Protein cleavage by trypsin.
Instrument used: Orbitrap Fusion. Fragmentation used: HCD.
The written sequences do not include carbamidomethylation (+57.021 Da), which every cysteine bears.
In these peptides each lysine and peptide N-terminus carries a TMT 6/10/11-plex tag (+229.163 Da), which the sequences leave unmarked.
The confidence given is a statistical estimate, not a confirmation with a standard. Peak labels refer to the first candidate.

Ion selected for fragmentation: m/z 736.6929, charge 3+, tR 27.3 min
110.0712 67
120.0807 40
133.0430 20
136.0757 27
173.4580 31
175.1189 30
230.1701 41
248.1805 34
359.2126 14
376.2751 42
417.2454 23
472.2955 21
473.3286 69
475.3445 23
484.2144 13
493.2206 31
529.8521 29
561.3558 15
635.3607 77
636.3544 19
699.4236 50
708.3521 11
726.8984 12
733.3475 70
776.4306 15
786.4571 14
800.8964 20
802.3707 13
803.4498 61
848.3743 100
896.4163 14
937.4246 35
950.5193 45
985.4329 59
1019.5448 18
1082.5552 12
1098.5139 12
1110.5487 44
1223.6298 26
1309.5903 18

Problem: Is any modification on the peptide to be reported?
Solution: Yes, the peptide has deamidation on N10.

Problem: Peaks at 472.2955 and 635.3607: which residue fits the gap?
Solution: Gap: 163.0652 | Match: tyrosine (Y) | Residue mass: 163.0633

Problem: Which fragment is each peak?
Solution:
* 175.12 = y1 +R
* 417.25 = y3 +LE
* 733.35 = y7
* 848.37 = y8 +N[Deamidated]
* 985.43 = y9 +H
* 493.22 = y9^2
* 1098.51 = y10 +I
* 359.21 = b1 +E
* 472.30 = b2 +L
* 635.36 = b3 +Y
* 803.45 = b5 +PA
* 950.52 = b6 +F
* 1110.55 = b7 +C
* 1223.63 = b8 +I
* 896.42 = b14^2
* 484.21 = y9-H2O^2
* 1082.56 = a7
* 110.07 = immonium H
* 120.08 = immonium F
* 133.04 = immonium C(cam)
* 136.08 = immonium Y
* 230.17 = whole tag

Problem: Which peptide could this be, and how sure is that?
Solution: ELYPAFCIHN[Deamidated]GGSDLER (prob. 0.99)

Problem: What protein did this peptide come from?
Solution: Ubiquitin-protein ligase E3C (UBE3C, Q15386), residues 1028 to 1044.